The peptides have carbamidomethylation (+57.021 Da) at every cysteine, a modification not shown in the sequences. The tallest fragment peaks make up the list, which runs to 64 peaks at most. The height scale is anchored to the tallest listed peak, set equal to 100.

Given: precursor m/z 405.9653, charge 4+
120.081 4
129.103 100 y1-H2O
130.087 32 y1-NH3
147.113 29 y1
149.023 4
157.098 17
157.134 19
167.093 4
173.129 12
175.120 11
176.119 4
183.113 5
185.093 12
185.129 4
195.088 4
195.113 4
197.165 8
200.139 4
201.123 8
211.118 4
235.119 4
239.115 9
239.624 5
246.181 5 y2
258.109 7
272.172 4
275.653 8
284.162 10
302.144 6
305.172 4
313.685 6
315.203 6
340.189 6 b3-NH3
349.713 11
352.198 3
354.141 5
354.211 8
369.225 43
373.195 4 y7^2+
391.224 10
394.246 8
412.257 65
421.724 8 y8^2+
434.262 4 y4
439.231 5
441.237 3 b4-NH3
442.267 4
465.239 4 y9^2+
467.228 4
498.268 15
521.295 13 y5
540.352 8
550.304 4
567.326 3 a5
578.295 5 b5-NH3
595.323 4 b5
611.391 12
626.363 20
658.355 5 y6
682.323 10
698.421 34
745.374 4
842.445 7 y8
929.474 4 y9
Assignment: KIDTHPSPSHSSTVK (99%)
Formula: C69H113N21O24
Error: +3.3 ppm
Explained intensity: 34%
Bonds covered: 9 of 14
From protein: THO complex subunit 2 (THOC2, Q8NI27)
Organism: Homo sapiens
Measured neutral mass: 1619.832 Da

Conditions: The biological material was derived from Homo sapiens. Proteins were cut into peptides with trypsin. Spectra were recorded on Q Exactive using HCD fragmentation.